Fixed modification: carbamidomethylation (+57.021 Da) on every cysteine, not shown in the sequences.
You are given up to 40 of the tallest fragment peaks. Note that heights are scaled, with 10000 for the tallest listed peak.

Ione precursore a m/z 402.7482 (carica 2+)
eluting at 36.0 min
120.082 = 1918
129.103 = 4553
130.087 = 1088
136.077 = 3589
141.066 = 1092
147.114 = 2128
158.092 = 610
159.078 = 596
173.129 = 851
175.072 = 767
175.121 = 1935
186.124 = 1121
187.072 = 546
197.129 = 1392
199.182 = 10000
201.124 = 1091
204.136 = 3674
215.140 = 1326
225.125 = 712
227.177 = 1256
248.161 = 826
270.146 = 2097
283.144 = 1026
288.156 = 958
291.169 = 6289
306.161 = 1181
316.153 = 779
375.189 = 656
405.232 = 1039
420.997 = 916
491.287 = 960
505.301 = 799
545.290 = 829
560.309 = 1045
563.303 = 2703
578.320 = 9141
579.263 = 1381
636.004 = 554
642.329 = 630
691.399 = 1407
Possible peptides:
* LISSLSGK (0.98)
Mods: none; Chemical formula: C35H65N9O12; Calculated mass: 803.4753 Da; Bonds covered: 6 of 7; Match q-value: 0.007; Measured neutral mass: 803.482 Da
Peaks accounted for: y1-H2O (129.103), y1-NH3 (130.087), y1 (147.114), internal IS-CO (173.129), internal SS (175.072), y2-H2O (186.124), a2 (199.182), internal IS (201.124), y2 (204.136), b2 (227.177), internal ISS-H2O (270.146), internal ISS (288.156), y3 (291.169), internal SSLS (375.189), y5 (491.287), y6-H2O (560.309), y6 (578.320), y7 (691.399)

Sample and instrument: Digested with trypsin. Tandem mass spectra were obtained on Orbitrap Fusion Lumos by means of HCD fragmentation.